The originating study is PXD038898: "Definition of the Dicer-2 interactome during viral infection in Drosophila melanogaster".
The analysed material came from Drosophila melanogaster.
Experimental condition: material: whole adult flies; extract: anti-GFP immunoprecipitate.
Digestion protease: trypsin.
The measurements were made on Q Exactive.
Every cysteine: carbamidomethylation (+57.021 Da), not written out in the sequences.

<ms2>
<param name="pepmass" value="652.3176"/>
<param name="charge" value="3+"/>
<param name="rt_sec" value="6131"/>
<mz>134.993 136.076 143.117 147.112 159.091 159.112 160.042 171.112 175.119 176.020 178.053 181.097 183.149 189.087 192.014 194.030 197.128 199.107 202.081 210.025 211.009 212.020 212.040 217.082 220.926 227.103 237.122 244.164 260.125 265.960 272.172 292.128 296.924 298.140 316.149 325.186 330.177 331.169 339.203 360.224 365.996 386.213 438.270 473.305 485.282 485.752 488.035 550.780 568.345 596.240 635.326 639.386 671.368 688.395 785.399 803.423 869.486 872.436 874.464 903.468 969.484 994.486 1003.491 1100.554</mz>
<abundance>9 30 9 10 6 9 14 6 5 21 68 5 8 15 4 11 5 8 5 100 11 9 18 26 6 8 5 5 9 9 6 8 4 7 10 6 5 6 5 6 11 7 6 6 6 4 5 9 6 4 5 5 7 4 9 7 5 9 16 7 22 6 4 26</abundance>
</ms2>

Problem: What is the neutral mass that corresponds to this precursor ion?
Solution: 1953.931 Da, calculated as (m/z − 1.00728) × 3.

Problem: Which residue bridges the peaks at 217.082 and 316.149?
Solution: A difference of 99.067 is observed; it matches valine (V), residue mass 99.068.

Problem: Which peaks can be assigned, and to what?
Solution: {"y1": 147.11, "y3": 360.22, "y4": 473.31, "y6": 688.40, "y7": 803.42, "y8": 874.46, "y9": 1003.49, "y10": 1100.55, "y10²⁺": 550.78, "b2": 217.08, "b3": 316.15, "y6-NH3": 671.37, "b3-H2O": 298.14, "a2": 189.09, "immonium Y": 136.08}

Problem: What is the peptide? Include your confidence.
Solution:
- SEVFTYQPEADNTLNVK - confident, 99%
Likely also present: SNSLDNVEQPSNWVNPR/3 at m/z 652.65, with y1 175.12, b2 202.08, y2 272.17, y3 386.21, y4 485.28, y6 785.40, y7 872.44, y8 969.48